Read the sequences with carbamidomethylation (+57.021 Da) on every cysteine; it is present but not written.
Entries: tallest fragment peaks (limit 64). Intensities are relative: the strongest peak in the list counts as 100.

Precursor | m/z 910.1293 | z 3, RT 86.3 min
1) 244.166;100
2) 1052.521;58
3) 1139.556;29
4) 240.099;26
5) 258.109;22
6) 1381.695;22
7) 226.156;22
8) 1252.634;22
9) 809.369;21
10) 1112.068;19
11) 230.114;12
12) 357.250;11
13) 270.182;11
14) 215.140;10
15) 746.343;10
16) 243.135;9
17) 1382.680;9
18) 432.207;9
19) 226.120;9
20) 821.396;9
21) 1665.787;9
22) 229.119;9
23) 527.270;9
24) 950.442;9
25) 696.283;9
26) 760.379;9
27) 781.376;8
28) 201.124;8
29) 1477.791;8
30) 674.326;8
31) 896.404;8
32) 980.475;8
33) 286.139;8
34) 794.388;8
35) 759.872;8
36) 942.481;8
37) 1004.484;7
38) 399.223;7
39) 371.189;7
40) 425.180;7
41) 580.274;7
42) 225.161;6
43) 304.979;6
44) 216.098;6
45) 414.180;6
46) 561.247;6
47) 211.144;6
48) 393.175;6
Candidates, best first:
1) IGVEQELFFFHELSPGSCFFLPK, probability 0.90
Modified residues: only the fixed ones; Theoretical neutral mass: 2727.3407 Da; Precursor error: +9.3 ppm; Backbone bonds with an ion: 11 of 22; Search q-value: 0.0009; From protein: threonine--tRNA ligase (DPMN_048285, A0A9D4DAY6)
What each peak is:
mz,ion
244.166,y2+
357.250,y3+
1052.521,y9+
1139.556,y10+
1252.634,y11+
1381.695,y12+
759.872,y13++
1665.787,y14+
980.475,y16++
270.182,b3+
399.223,b4+
226.156,y2-H2O+
794.388,y6-NH3+
201.124,LS internal
211.144,LP internal
215.140,EL-CO internal
229.119,VE internal
230.114,EQ-CO internal
240.099,EQ-H2O internal
243.135,EL internal
258.109,EQ internal
286.139,GVE internal
561.247,FFHE internal
696.283,PGSCFF internal
760.379,y13++ 13C

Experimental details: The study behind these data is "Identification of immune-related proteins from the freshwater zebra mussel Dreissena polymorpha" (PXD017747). The sample analysed here came from Dreissena polymorpha. The protease used was trypsin. The mass spectrometer was Q Exactive HF.